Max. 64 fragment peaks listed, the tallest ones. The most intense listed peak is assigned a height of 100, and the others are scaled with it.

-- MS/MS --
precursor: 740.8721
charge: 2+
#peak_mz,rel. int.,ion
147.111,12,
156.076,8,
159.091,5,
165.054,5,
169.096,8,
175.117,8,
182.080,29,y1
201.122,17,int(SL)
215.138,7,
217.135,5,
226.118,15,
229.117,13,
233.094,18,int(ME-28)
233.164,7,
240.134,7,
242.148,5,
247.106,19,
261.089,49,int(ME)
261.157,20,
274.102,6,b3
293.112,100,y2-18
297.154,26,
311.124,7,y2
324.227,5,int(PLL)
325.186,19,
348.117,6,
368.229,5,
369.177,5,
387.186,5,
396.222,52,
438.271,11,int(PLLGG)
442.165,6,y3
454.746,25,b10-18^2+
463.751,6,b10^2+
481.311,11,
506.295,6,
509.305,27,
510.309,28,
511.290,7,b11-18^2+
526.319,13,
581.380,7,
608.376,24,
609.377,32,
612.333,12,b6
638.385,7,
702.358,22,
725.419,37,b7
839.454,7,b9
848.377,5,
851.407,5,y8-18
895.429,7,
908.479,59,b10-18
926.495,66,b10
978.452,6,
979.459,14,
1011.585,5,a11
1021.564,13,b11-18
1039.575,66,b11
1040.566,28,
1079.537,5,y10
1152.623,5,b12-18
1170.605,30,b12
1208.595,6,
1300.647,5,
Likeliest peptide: SGEKPLLGGSLMEY (secure, 99%)
Elemental formula: C65H105N15O22S; Calculated monoisotopic mass: 1479.7279 Da; Precursor mass error: +1.2 ppm; Bond coverage: 9 of 13; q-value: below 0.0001; Neutral mass: 1479.730 Da; Residues whose order the peaks leave open: S1-E3, P5-L6

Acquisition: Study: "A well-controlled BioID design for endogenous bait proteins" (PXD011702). Derived from Homo sapiens. HCT116 cells, doxorubicin 1 µM and biotin 50 µM for 24 h, RIPA lysis, streptavidin bead enrichment of biotinylated proteins, on-bead trypsin digestion, label-free LC-MS/MS on Q Exactive (HCD). Conditions of this sample: strain: HCT116; material: cells; treatment: doxorubicin and biotin; dose: doxorubicin 1 µM; biotin 50 µM; time: 24 h; medium: McCoy's 5A with dialyzed FBS; extract: streptavidin enrichment of biotinylated proteins. The enzyme used for digestion was trypsin. The mass spectrometer was Q Exactive. Charge deconvolution was applied to those fragments whose charge was readable.